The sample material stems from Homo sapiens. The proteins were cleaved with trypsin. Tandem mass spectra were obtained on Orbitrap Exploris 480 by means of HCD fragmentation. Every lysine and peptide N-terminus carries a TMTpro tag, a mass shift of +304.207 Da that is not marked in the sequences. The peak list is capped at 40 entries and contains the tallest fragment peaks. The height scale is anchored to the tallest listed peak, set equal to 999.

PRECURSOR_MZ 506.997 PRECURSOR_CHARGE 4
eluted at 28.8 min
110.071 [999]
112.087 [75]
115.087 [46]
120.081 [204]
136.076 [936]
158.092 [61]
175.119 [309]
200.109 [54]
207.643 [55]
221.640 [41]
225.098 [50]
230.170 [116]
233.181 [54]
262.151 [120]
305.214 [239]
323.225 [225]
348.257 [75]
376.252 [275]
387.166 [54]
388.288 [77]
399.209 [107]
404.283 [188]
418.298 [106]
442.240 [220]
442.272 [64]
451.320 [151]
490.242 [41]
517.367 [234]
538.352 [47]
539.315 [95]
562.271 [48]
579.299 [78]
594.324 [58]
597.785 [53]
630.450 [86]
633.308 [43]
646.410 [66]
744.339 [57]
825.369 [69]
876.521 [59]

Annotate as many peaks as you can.
175.12	y1
262.15	y2
399.21	y3
200.11	y3^2
562.27	y4
633.31	y5
597.79	y9^2
825.37	y12^2
376.25	b1
539.32	b2
158.09	y1-NH3
744.34	y6-H2O
348.26	a1
225.10	int(HS)
110.07	Imm-H
112.09	Imm-R-NH3
120.08	Imm-F
136.08	Imm-Y
305.21	cleaved tag

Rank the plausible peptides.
{"AYYEFREEAYHSR": "99%"}

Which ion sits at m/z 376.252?
Peak m/z 376.252 -> b1: the first residue (A), charge 1+.

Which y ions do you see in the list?
y1, y2, y3, y4, y5, y9 and y12.

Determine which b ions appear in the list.
b1 and b2.

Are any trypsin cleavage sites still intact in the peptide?
1 missed: after R6.